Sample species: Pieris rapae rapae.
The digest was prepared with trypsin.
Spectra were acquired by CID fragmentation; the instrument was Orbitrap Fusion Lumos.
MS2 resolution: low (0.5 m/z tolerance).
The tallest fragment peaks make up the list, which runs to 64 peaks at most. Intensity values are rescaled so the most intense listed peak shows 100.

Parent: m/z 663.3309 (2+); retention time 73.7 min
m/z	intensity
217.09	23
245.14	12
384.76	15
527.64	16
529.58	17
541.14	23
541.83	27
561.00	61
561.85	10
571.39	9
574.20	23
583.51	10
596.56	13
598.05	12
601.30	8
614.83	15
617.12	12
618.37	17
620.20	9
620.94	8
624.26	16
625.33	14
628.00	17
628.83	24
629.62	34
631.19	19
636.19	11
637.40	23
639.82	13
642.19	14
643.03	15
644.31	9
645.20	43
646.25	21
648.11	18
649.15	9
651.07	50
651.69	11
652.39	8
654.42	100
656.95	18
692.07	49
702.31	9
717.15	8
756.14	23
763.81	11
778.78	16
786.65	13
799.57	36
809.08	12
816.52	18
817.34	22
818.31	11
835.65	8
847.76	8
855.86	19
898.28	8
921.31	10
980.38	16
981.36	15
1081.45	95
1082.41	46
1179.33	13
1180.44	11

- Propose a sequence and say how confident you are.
    MITYDQWLQK - 0.99

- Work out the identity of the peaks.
  574.20 y4, 702.31 y5, 817.34 y6, 980.38 y7, 1081.45 y8, 245.14 b2, 624.26 b5, 1179.33 b9, 921.31 b7-NH3, 217.09 a2, 654.42 prec-H2O²⁺, 818.31 y6 13C, 1082.41 y8 13C, 1180.44 b9 13C

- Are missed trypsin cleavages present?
  Missed cleavages: none.